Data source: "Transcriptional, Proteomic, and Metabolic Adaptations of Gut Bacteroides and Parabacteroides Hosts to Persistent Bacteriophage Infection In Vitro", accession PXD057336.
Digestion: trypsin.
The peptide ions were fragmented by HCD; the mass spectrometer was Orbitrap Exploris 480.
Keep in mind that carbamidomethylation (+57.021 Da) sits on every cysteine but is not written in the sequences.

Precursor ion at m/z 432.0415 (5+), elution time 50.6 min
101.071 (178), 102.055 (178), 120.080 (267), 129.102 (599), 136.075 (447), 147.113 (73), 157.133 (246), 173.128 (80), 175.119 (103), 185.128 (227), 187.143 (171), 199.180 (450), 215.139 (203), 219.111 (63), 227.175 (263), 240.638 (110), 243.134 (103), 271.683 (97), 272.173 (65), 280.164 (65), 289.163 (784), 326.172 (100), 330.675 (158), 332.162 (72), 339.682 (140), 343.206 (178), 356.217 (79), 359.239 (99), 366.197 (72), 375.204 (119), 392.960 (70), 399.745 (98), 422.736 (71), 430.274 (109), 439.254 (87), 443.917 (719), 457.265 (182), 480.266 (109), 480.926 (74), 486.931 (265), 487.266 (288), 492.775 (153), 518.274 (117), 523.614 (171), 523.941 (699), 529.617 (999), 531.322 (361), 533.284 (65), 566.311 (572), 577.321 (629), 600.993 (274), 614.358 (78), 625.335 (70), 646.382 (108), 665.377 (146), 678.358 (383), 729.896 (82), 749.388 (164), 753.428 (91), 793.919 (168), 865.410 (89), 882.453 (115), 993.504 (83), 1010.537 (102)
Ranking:
* ILETIQEPREELKPHAPR (confidence 99%)
Mods: none
Molecular formula: C95H158N28O29
Monoisotopic mass: 2155.1750 Da
Protein match: Polyribonucleotide nucleotidyltransferase (pnp, A0A6N2RIY3)
Organism: Bacteroides intestinalis
Order not fixed by the main ion series: P8-K13
Peaks accounted for:
- imm Q, 101.07
- imm E, 102.06
- y1, 175.12
- TI-CO internal, 187.14
- a2, 199.18
- TI internal, 215.14
- b2, 227.18
- y4++, 240.64
- LE internal, 243.13
- y2, 272.17
- y5++, 289.16
- y3, 343.21
- b3, 356.22
- b4-H2O, 439.25
- y11+++, 443.92
- b4, 457.27
- y4, 480.27
- y12+++, 486.93
- y12+++ 13C, 487.27
- y13+++, 529.62
- y5, 577.32
- y15+++, 600.99
- y11++, 665.38
- y12++, 729.90
- PREELK internal, 753.43
- y13++, 793.92